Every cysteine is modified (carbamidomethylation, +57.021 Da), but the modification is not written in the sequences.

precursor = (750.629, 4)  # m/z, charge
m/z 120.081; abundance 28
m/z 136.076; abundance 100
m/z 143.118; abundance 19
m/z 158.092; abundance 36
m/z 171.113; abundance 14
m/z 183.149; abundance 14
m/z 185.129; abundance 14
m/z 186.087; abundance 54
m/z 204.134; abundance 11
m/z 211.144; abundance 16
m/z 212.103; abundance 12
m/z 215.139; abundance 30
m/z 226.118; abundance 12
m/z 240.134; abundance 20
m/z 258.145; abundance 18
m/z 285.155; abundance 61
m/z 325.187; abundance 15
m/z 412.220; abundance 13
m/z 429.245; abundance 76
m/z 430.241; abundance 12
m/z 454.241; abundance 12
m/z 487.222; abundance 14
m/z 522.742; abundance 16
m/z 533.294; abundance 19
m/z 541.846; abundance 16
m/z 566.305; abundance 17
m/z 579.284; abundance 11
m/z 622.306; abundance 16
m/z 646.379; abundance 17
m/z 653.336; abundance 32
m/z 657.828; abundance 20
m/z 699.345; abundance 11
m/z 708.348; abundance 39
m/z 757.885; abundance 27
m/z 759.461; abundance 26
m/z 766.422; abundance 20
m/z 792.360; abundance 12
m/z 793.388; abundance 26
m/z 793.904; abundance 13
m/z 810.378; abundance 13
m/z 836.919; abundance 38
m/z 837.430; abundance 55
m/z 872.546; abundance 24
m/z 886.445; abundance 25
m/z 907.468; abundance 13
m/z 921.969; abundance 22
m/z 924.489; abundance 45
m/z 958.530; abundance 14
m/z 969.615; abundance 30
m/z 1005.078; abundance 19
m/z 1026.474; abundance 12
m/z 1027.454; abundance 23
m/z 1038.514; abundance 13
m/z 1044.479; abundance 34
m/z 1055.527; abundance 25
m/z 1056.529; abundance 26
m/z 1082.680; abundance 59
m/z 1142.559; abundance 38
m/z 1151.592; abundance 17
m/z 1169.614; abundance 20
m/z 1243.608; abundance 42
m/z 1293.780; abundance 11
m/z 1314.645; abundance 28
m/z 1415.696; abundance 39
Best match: NAVFNTYYALAVSAVTATSMSALSHPQGK
Match probability: 99%
Mods: none
Elemental formula: C133H207N35O42S
Monoisotopic mass: 2998.4859 Da
Explained intensity: 67%
Bonds covered: 19 of 28
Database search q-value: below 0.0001
Order not fixed by the main ion series: N1-A2, F4-Y7, Y8-A9, S13-A14, S21-A22, P26-Q27, G28-K29
Ion assignments:
- 136.076: immonium Y
- 429.245: y4
- 285.155: b3
- 186.087: b2
- 924.489: y9
- 1243.608: y12
- 1415.696: y14
- 708.348: y14 2+
- 1142.559: y11
- 836.919: y17 2+
- 158.092: a2
- 1044.479: b9
- 653.336: y6
- 120.081: immonium F
- 1314.645: y13
- 757.885: y15 2+
- 1056.529: y10 isotope
- 1055.527: y10
- 886.445: y18 2+
- 1027.454: b9-NH3
- 921.969: y19 2+
- 766.422: y7
- 240.134: internal AVS-H2O
- 657.828: y13 2+
- 143.118: internal AV-CO
- 258.145: internal AVS
- 566.305: y5
- 622.306: y12 2+
- 171.113: internal AV
- 185.129: internal AL
- 810.378: b7
- 907.468: y9-NH3
- 412.220: y4-NH3
- 1026.474: b9-H2O
- 792.360: b7-H2O
- 226.118: internal PQ
- 204.134: y2
- 699.345: y14-H2O 2+

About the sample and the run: Sample source (organism): Mus musculus. Sample details: genotype: wild type; material: spleen; extract: integral membrane fraction (carbonate-extracted); time: adult. The protein sample was treated with trypsin for digestion.